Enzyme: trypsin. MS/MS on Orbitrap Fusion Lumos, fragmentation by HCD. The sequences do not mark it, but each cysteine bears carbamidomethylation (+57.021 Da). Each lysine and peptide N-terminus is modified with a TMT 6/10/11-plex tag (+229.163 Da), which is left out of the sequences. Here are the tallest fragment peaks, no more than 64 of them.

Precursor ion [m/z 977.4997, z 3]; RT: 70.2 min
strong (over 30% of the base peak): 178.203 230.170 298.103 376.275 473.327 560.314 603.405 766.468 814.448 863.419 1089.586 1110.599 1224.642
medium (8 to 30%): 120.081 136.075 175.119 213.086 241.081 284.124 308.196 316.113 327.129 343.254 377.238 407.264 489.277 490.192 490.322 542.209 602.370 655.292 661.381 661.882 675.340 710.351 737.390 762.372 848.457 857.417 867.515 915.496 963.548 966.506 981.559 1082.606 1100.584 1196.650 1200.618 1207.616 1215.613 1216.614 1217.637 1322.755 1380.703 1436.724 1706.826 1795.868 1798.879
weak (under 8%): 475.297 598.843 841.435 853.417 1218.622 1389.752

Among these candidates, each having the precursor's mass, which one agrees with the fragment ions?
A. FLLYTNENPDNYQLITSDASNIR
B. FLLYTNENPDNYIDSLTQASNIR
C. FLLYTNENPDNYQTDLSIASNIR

FLLYTNENPDNYQLITSDASNIR, listed as A.

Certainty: 0.99
Fragment ions:
imm(F): 120.081
imm(Y): 136.075
y1: 175.119
int(PD): 213.086
whole tag: 230.170
int(NPD): 327.129
b1: 377.238
y4: 489.277
int(PDNY): 490.192
b2: 490.322
y5: 560.314
b3: 603.405
y6: 675.340
y7: 762.372
b4: 766.468
y8: 863.419
b5: 867.515
b6-H2O: 963.548
b6: 981.559
a7: 1082.606
y10: 1089.586
b7: 1110.599
a8: 1196.650
y11-NH3: 1200.618
b8-NH3: 1207.616
y11: 1217.637
b8: 1224.642
y12: 1380.703
b10: 1436.724
y15: 1706.826